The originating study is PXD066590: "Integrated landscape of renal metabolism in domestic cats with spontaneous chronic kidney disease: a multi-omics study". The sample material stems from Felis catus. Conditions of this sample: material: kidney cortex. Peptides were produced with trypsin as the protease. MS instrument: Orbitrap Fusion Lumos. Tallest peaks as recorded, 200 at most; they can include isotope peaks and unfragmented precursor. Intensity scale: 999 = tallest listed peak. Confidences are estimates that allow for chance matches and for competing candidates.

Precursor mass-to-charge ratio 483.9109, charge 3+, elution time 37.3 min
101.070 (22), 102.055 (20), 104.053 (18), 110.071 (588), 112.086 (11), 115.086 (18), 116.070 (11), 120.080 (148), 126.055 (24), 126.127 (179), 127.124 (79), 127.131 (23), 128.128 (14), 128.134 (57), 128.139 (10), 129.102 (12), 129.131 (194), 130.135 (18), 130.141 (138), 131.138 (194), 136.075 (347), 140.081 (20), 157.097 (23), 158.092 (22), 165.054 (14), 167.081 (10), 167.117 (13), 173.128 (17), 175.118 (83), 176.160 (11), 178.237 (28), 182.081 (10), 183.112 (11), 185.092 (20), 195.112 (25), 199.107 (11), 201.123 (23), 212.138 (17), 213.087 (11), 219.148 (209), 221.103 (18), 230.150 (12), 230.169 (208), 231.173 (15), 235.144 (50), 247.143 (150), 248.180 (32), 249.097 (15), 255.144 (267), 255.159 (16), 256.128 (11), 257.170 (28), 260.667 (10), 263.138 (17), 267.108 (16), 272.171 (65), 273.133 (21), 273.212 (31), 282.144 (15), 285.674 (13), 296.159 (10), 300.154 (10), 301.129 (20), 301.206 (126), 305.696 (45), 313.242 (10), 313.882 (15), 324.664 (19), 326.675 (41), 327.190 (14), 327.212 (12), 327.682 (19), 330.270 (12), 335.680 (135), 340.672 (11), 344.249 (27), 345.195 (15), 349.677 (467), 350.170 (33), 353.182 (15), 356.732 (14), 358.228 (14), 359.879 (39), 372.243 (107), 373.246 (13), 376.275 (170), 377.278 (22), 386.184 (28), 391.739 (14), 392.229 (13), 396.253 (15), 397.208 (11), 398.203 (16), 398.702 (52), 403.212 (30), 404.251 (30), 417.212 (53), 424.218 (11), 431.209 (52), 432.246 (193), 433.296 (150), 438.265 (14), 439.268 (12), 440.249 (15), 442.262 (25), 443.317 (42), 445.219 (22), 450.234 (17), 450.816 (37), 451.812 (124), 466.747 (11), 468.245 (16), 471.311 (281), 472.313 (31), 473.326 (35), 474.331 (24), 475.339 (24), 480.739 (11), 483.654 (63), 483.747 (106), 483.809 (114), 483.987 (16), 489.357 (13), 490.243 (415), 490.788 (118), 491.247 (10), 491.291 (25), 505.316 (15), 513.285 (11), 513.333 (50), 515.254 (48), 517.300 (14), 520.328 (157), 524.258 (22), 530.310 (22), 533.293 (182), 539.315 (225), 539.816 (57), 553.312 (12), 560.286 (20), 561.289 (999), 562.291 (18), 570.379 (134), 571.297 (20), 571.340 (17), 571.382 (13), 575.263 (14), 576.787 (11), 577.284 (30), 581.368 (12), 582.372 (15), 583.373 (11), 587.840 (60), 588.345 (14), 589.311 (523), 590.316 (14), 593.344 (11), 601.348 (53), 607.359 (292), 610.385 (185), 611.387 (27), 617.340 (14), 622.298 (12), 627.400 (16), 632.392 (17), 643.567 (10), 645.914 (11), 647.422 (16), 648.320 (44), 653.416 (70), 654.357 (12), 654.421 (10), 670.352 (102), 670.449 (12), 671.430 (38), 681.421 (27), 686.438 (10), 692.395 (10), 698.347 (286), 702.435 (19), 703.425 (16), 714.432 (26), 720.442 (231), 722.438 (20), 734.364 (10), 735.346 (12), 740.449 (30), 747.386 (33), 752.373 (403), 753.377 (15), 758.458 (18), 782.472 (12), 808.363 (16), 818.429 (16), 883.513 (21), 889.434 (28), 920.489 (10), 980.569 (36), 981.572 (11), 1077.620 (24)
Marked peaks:
175.118 y1
272.171 y2
403.212 y3
490.243 y4
589.311 y5
752.373 y6
889.434 y7
445.219 y7 2+
575.263 y9 2+
301.206 b1
432.246 b2
561.289 b3
698.347 b4
349.677 b4 2+
431.209 b5 2+
480.739 b6 2+
524.258 b7 2+
158.092 y1-NH3
255.144 y2-NH3
386.184 y3-NH3
571.297 y5-H2O
734.364 y6-H2O
735.346 y6-NH3
340.672 b4-H2O 2+
515.254 b7-H2O 2+
273.212 a1
404.251 a2
533.293 a3
670.352 a4
235.144 int YV-CO
249.097 int EH-H2O
263.138 int YV
267.108 int EH
273.133 int HY-CO
301.129 int HY
350.170 int YVS
102.055 imm(E)
104.053 imm(M)
110.071 imm(H)
112.086 imm(R-NH3)
136.075 imm(Y)
230.169 tag ion
126.127 reporter
127.124 reporter
127.131 reporter
128.128 reporter
128.134 reporter
128.139 reporter
129.131 reporter
130.135 reporter
130.141 reporter
131.138 reporter
231.173 tag ion isotope
491.247 y4 isotope
562.291 b3 isotope
590.316 y5 isotope
753.377 y6 isotope
Possible identities: {"[TMT6plex]-AMEHYVSMPR": "high, 99%"}
Modifications: a TMT 6/10/11-plex tag on the N-terminus; Formula: C60[13C]4H101N16[15N]O17S2; Calculated mass: 1448.7107 Da; Matched intensity: 55%; From protein: All-trans-retinol 13,14-reductase (RETSAT, A0ABI7W0M5); Position in protein: 422-431; Organism: Felis catus; Precursor neutral mass: 1448.711 Da; Order not shown by the fragments: none